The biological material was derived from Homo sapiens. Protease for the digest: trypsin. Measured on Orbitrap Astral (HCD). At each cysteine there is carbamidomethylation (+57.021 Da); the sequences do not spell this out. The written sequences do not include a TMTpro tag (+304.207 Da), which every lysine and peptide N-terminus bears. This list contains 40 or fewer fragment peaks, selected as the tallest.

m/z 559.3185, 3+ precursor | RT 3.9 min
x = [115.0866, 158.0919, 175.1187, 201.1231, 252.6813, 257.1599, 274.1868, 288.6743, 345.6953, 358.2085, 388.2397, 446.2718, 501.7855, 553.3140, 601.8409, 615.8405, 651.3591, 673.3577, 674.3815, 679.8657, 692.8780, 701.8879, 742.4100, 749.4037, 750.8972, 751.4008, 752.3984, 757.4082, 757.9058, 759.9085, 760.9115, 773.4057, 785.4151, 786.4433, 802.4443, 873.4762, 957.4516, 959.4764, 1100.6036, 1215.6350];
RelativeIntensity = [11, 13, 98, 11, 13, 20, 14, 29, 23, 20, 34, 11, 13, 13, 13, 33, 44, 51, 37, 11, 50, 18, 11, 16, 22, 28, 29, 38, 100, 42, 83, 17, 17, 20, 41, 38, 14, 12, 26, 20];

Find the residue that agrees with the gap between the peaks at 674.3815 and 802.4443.
The observed gap, 128.0628, agrees with the residue mass of glutamine (Q), 128.0586.

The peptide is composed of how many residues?
Length: 12 residues.

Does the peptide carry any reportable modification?
None to report.

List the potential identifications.
RDNLAQDLATVR [near certain]

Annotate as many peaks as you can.
175.1187 is y1; 274.1868 is y2; 446.2718 is y4; 674.3815 is y6; 802.4443 is y7; 873.4762 is y8; 1100.6036 is y10; 1215.6350 is y11; 288.6743 is b2(2+); 345.6953 is b3(2+); 501.7855 is b6(2+); 615.8405 is b8(2+); 651.3591 is b9(2+); 701.8879 is b10(2+); 158.0919 is y1-NH3; 257.1599 is y2-NH3; 358.2085 is y3-NH3; 785.4151 is y7-NH3; 673.3577 is b3-NH3; 786.4433 is b4-NH3; 692.8780 is b10-H2O(2+); 742.4100 is b11-H2O(2+); 553.3140 is precursor-H2O(3+); 201.1231 is internal TV

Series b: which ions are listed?
b2, b3, b6, b8, b9 and b10.

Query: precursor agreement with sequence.
By calculation the m/z is 559.3185, which means an error of -0.1 ppm.

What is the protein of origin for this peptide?
Glial fibrillary acidic protein (GFAP, P14136), residues 141 to 152.

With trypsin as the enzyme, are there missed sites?
1: after R1.